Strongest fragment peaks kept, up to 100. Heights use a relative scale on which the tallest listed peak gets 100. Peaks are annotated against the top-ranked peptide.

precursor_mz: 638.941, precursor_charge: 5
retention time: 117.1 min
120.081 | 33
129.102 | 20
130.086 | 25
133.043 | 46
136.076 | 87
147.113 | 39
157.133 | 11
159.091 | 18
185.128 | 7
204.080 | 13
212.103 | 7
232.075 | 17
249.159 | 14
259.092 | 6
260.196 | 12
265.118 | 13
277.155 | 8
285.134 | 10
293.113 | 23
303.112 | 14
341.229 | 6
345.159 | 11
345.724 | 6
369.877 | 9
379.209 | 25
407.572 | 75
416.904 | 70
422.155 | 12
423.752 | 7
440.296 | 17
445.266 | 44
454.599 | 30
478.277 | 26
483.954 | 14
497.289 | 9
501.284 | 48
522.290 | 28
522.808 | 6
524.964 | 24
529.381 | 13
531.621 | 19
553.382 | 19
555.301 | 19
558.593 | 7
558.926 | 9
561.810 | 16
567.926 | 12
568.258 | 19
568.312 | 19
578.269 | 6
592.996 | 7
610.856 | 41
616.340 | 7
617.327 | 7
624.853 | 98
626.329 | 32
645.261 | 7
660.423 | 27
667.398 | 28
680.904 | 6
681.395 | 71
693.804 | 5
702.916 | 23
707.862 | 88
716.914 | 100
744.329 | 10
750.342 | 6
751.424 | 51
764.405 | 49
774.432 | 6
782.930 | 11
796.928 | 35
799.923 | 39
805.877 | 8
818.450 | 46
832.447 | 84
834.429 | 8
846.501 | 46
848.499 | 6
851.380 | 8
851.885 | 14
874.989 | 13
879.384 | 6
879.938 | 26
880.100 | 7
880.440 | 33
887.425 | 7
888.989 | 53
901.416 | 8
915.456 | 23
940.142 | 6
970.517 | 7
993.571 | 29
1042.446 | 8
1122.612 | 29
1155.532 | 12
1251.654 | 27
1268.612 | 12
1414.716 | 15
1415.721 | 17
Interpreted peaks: 716.914 [b12^2+], 624.853 [b10^2+], 707.862 [y10^2+], 136.076 [imm(Y)], 832.447 [b14^2+], 681.395 [b11^2+], 416.904 [b10^3+], 888.989 [b15^2+], 764.405 [y11^2+], 133.043 [imm(C(cam))], 846.501 [y6], 147.113 [y1], 799.923 [y12^2+], 796.928 [b13^2+], 120.081 [imm(F)], 880.440 [y13^2+ isotope], 626.329 [y9^2+], 454.599 [b11^3+], 1122.612 [y8], 993.571 [y7], 660.423 [y5], 1251.654 [y9], 478.277 [b12^3+], 879.938 [y13^2+], 130.086 [y1-NH3], 379.209 [b9^3+], 293.113 [internal YE], 915.456 [y14^2+], 129.102 [y1-H2O], 568.312 [b9^2+], 553.382 [b5], 555.301 [b14^3+], 531.621 [b13^3+], 159.091 [imm(W)], 232.075 [internal AC[Carbamidomethyl]], 1415.721 [y10 isotope], 440.296 [b4], 561.810 [y8^2+], 1414.716 [y10], 249.159 [internal LY-CO], 303.112 [internal AC[Carbamidomethyl]A], 529.381 [y4], 265.118 [internal YE-CO], 204.080 [internal AC[Carbamidomethyl]-CO], 422.155 [internal YEE], 260.196 [y2], 345.159 [internal IAC[Carbamidomethyl]], 157.133 [internal AL-CO], 497.289 [y7^2+], 277.155 [internal LY], 616.340 [b10-NH3^2+], 617.327 [y9-H2O^2+], 423.752 [y6^2+], 970.517 [b16^2+], 185.128 [internal AL], 592.996 [b15^3+], 880.100 [y20^3+], 345.724 [b6^2+], 259.092 [internal EE], 940.142 [b22^3+], 341.229 [b3]
Match: RALVLHERC[Carbamidomethyl]LIAC[Carbamidomethyl]ALYEEFWMRLIK
Estimated confidence: 0.99
Close rivals: n/a
Molecular formula: C145H232N40O35S3; Matched intensity: 72%; Bond coverage: 20 of 24; Source protein: Pre-mRNA-processing factor 39 isoform X1 (LOC113504863, A0A7E5WSK8); Location: 677-701; Neutral mass: 3189.669 Da

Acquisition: The sample material stems from Trichoplusia ni. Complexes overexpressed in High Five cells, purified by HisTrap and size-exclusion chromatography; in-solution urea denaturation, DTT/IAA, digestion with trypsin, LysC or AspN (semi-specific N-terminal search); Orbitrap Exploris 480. Experimental condition: strain: High Five cells; material: purified recombinant human UBR4/KCMF1/CALM1 complex with copurified insect proteins; extract: HisTrap affinity and size-exclusion purification. The protease used was trypsin. Tandem mass spectra were obtained on Orbitrap Exploris 480 by means of HCD fragmentation.